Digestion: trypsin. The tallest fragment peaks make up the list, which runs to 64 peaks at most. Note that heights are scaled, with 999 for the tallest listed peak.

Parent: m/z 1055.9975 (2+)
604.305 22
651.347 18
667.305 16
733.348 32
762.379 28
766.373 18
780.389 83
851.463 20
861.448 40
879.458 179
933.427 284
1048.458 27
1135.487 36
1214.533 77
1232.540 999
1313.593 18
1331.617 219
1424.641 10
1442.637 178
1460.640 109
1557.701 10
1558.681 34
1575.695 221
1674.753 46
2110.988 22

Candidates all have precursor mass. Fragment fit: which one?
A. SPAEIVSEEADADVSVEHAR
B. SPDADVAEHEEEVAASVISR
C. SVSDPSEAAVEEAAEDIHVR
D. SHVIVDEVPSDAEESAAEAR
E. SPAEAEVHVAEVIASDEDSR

SHVIVDEVPSDAEESAAEAR, labeled D. Match counts for b and y ions: 1 for A, 0 for B, 0 for C, 12 for D and 0 for E.

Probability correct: 99%
Fragment matches: 604.305 is y6; 651.347 is b6; 733.348 is y7; 762.379 is b7-18; 780.389 is b7; 851.463 is a8; 861.448 is b8-18; 879.458 is b8; 933.427 is y9; 1048.458 is y10; 1135.487 is y11; 1214.533 is y12-18; 1232.540 is y12; 1313.593 is y13-18; 1331.617 is y13; 1442.637 is y14-18; 1460.640 is y14; 1674.753 is y16; 2110.988 is parent